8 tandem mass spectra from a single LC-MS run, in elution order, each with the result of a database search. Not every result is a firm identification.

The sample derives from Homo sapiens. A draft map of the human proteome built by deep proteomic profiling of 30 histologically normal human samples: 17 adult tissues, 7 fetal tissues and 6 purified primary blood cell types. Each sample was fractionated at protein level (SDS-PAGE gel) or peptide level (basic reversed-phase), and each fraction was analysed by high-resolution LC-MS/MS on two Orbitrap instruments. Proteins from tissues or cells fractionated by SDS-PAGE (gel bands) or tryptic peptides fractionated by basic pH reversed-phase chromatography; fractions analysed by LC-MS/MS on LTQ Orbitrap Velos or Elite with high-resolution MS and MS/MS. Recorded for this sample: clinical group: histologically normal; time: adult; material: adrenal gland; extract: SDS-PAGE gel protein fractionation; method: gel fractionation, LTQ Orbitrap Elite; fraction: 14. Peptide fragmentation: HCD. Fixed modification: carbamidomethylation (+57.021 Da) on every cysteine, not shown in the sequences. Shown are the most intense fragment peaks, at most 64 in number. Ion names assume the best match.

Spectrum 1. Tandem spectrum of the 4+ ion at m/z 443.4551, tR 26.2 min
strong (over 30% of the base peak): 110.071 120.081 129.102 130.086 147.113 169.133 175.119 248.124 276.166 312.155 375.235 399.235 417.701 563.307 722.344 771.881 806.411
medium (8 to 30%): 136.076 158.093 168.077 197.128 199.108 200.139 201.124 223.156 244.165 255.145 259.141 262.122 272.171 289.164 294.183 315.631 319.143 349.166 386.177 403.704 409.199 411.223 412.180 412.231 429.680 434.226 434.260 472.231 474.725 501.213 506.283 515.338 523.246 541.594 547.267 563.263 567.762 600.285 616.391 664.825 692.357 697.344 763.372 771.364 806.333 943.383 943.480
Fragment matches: 110.071 is H immonium; 158.093 is y1-NH3; 175.119 is y1; 259.141 is y2-NH3; 276.166 is y2; 375.235 is y3; 403.704 is y7(2+); 409.199 is int. RN(deam)H; 472.231 is y8(2+); 501.213 is int. DNRN(deam); 506.283 is y4; 523.246 is int. NRN(deam)H; 547.267 is y14(3+); 563.307 is y5; 664.825 is y11(2+); 692.357 is y6; 722.344 is y12(2+); 771.881 is y13(2+)
Call: MPVDNRN(deam)HNEGMVTR
Assignment confidence: 45%
Not ruled out: MPVDN(deam)RNHNEGMVTR (prob. 40%); MPVDNRNHN(deam)EGMVTR (prob. 10%)
Positional isomers that this scan does not fully resolve.
Protein's organism: Homo sapiens

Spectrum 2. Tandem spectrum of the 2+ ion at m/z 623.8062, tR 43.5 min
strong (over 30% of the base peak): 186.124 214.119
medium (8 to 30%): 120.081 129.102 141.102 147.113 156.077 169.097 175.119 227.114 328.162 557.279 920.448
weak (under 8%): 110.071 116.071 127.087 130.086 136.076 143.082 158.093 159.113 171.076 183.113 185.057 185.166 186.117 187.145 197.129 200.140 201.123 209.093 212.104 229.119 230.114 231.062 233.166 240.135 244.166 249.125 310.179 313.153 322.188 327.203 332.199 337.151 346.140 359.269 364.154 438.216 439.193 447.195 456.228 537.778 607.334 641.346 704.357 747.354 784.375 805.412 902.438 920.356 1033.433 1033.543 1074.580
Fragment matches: 110.071 is H immonium; 120.081 is F immonium; 156.077 is y1; 186.124 is a2; 201.123 is int. IN(deam)-CO; 212.104 is int. TQ-H2O; 214.119 is b2; 227.114 is y2; 229.119 is int. IN(deam); 230.114 is int. TQ; 249.125 is int. TF; 310.179 is b3-NH3; 327.203 is b3; 328.162 is y3; 439.193 is y4-NH3
Call: NVIN(deam)TFTQTAH
Assignment confidence: 98%
PTMs: deamidation on N4 | Error: -0.9 ppm | Explained intensity: 49% | Backbone bonds with an ion: 5 of 10 | Protein's organism: Homo sapiens | Stretches of unproven order: N1-V2, N4-Q8

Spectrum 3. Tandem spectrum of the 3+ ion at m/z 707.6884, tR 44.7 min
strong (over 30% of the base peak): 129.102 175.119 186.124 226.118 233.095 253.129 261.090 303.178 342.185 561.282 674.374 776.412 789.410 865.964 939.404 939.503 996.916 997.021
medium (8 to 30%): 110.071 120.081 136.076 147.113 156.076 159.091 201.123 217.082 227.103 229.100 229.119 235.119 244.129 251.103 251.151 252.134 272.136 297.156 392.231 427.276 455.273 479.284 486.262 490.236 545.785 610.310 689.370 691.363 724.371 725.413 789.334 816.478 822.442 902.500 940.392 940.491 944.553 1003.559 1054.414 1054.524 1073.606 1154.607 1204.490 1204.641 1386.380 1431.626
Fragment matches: 120.081 is F immonium; 175.119 is y1; 226.118 is b2-H2O; 227.103 is b2-NH3; 244.129 is b2; 272.136 is y2-NH3; 490.236 is y4; 561.282 is y5; 610.310 is b11(2+); 674.374 is y6; 691.363 is b6; 724.371 is b13(2+)
Call: KDFSGRPQMATLDIASNNR
Assignment confidence: 90%
PTMs: none | Error: +0.0 ppm | Explained intensity: 19% | Backbone bonds with an ion: 7 of 18 | Protein's organism: Homo sapiens | Stretches of unproven order: K1-D2, F3-R6, P7-T11, L12-D13, S16-N18

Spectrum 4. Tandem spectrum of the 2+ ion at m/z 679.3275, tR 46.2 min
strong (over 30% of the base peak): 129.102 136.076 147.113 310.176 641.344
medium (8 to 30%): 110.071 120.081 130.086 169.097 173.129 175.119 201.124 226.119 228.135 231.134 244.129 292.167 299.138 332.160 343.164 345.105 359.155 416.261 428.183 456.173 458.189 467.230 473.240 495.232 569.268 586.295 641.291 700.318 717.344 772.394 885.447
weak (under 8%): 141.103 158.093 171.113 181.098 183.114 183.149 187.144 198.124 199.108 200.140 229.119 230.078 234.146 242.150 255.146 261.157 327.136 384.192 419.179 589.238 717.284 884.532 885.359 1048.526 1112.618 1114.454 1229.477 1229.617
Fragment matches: 129.102 is y1-H2O; 130.086 is y1-NH3; 136.076 is Y immonium; 147.113 is y1; 226.119 is b2-H2O; 244.129 is b2; 292.167 is y2-H2O; 310.176 is y2; 332.160 is int. PAY; 345.105 is int. DDN; 359.155 is b3; 456.173 is b4-NH3; 458.189 is int. DDNL; 473.240 is y3; 885.447 is y7
Call: KDDNLMPAYYK
Assignment confidence: 99%
PTMs: none | Error: +1.5 ppm | Explained intensity: 47% | Backbone bonds with an ion: 6 of 10 | Protein's organism: Homo sapiens | Stretches of unproven order: K1-D2, L5-A8

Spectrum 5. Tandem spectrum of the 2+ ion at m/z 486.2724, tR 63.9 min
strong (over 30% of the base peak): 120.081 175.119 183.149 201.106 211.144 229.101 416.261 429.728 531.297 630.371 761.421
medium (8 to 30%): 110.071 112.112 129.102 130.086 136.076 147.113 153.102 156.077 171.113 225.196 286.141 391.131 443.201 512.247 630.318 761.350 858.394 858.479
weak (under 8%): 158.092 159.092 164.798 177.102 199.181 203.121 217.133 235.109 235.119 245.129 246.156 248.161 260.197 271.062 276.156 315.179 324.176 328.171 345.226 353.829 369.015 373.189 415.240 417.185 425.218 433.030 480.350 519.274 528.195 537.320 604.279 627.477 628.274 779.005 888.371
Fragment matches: 158.092 is y1-NH3; 175.119 is y1; 183.149 is a2; 211.144 is b2; 246.156 is y2; 286.141 is int. VDA; 324.176 is b3-H2O; 328.171 is int. PMV; 345.226 is y3; 416.261 is y4; 429.728 is y8(2+)
Call: LPMVDAVAR
Assignment confidence: 99%
PTMs: none | Error: +3.4 ppm | Explained intensity: 23% | Backbone bonds with an ion: 6 of 8 | Stretches of unproven order: M3-D5

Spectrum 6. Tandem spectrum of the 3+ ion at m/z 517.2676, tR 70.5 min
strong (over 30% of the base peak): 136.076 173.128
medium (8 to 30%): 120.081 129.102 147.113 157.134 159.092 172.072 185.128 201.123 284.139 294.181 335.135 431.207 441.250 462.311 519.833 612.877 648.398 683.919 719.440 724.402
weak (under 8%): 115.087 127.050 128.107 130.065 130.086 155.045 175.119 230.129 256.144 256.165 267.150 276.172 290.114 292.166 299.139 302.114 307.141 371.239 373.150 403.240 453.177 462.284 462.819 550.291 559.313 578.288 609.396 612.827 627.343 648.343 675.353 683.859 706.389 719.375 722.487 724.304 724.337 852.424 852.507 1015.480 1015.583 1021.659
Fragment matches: 120.081 is F immonium; 129.102 is y1-H2O; 130.086 is y1-NH3; 136.076 is Y immonium; 147.113 is y1; 159.092 is W immonium; 173.128 is a2; 201.123 is b2; 276.172 is y2-H2O; 294.181 is y2; 335.135 is int. GNY; 431.207 is int. PWF; 441.250 is y3
Call: SIGNYYKPWFFK
Assignment confidence: 90%
PTMs: none | Error: +2.9 ppm | Explained intensity: 47% | Backbone bonds with an ion: 4 of 11 | Protein's organism: Homo sapiens | Stretches of unproven order: S1-I2, G3-W9

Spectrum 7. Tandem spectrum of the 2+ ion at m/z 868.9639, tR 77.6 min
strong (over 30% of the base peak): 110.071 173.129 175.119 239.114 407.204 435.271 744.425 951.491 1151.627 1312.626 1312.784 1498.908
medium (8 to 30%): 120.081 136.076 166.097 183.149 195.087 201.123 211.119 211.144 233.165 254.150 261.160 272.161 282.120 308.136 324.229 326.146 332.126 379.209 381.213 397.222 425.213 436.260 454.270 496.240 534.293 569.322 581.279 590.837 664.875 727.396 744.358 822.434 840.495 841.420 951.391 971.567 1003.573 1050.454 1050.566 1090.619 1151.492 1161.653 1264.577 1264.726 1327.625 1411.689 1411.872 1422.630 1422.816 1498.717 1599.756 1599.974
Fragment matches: 110.071 is H immonium; 120.081 is F immonium; 175.119 is y1; 211.119 is a2; 239.114 is b2; 308.136 is b3-H2O; 326.146 is b3; 397.222 is a4; 407.204 is b4-H2O; 425.213 is b4; 435.271 is y3; 534.293 is y9-NH3(2+)
Call: HTSVPMLNLPPDLFR
Assignment confidence: 90%
PTMs: none | Error: +3.0 ppm | Explained intensity: 28% | Backbone bonds with an ion: 5 of 14 | Protein's organism: Homo sapiens | Stretches of unproven order: H1-T2, P5-D12, L13-F14

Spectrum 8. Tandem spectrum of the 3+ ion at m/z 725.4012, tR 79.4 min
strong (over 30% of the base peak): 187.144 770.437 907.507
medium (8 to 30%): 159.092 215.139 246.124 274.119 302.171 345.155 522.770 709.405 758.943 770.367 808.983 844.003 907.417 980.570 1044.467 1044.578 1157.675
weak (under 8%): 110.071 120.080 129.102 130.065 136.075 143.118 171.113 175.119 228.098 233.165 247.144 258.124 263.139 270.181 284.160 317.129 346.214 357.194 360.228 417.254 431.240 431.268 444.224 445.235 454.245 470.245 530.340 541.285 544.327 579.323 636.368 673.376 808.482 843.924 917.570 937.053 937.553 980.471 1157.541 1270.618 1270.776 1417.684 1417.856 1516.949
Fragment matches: 110.071 is H immonium; 120.080 is F immonium; 159.092 is W immonium; 175.119 is y1; 187.144 is a2; 215.139 is b2; 284.160 is b3-H2O; 302.171 is b3; 345.155 is int. SWA; 346.214 is int. VVF; 357.194 is int. WAV; 360.228 is int. VFL; 417.254 is int. AVVF; 431.240 is y3; 445.235 is y7-H2O(2+); 454.245 is y7(2+); 470.245 is b4-H2O; 522.770 is y8(2+); 541.285 is b5-H2O; 544.327 is y4; 579.323 is y9(2+); 673.376 is y5; 709.405 is y11(2+); 758.943 is y12(2+)
Call: TLSWAVVFLLHHPEIQQR
Assignment confidence: 99%
PTMs: none | Error: +1.0 ppm | Explained intensity: 44% | Backbone bonds with an ion: 11 of 17 | Protein's organism: Homo sapiens | Stretches of unproven order: T1-L2, W4-V6, F8-L9, H12-P13